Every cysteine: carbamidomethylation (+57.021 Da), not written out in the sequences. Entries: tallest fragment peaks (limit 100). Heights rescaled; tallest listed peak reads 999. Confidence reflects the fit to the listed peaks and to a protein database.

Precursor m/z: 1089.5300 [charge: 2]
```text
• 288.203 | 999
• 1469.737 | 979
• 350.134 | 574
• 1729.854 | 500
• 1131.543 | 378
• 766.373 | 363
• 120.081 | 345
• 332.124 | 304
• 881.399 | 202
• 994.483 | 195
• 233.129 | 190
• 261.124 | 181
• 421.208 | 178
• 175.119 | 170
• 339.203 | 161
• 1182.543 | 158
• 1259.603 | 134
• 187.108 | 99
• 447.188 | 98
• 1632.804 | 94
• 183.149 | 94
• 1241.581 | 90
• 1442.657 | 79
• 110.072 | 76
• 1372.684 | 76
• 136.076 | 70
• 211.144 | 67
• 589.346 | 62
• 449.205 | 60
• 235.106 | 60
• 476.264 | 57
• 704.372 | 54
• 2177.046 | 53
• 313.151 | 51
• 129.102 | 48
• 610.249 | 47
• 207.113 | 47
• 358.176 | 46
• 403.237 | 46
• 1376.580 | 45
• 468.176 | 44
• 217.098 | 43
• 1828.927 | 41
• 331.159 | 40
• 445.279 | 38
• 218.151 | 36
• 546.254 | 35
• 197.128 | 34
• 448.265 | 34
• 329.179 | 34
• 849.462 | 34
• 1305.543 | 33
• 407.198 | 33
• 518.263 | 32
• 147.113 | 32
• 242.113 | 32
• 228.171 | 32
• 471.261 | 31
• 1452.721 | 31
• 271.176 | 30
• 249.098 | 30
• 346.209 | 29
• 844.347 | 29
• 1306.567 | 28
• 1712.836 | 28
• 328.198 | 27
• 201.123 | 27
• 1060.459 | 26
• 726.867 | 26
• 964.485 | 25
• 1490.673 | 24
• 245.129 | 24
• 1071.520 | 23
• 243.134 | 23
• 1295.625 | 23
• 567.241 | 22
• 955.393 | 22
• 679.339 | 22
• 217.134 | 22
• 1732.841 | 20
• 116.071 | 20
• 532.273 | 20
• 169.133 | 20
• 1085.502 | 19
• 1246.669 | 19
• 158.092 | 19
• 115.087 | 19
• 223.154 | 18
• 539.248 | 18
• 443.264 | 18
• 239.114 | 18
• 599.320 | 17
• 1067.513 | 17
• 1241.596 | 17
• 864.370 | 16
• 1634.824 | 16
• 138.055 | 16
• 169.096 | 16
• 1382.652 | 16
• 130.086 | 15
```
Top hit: FSDVPYPLQHIDSFEDIR
Confidence in the match: 99%
Modifications: none; Formula: C100H144N24O31; Bond coverage: 15 of 17; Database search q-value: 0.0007; Precursor neutral mass: 2177.045 Da
Fragment matches: 288.20 y2+, 1469.74 y12+, 350.13 b3+, 1729.85 y14+, 1131.54 y9+, 766.37 y6+, 120.08 F immonium, 332.12 b3-H2O+, 881.40 y7+, 994.48 y8+, 233.13 PY-CO internal, 261.12 PY internal, 421.21 a4+, 175.12 y1+, 339.20 PLQ internal, 1259.60 y10+, 1632.80 y13+, 183.15 PL-CO internal, 110.07 H immonium, 1372.68 y11+, 136.08 Y immonium, 211.14 PL internal, 589.35 PLQHI internal, 449.21 b4+, 235.11 b2+, 476.26 PLQH internal, 704.37 PLQHID internal, 207.11 a2+, 358.18 PYP internal, 217.10 b2-H2O+, 1828.93 y15+, 546.25 b5+, 197.13 VP internal, 518.26 a5+, 471.26 PYPL internal, 1452.72 y12-NH3+, 271.18 y2-NH3+, 1712.84 y14-NH3+, 679.34 y5+, 532.27 y4+, 169.13 VP-CO internal, 158.09 y1-NH3+, 599.32 PYPLQ internal, 1241.60 y10-H2O+, 864.37 y7-NH3+

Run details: Species listed for the study: Spodoptera frugiperda and Trichoplusia ni. The sample: strain: Sf21; material: cells; extract: tryptic peptides, high pH reversed-phase prefractionated; method: MaxQuant Andromeda peak list, HCD FTMS. Proteins were digested with trypsin. Note that fragments of known charge are reported as if singly charged.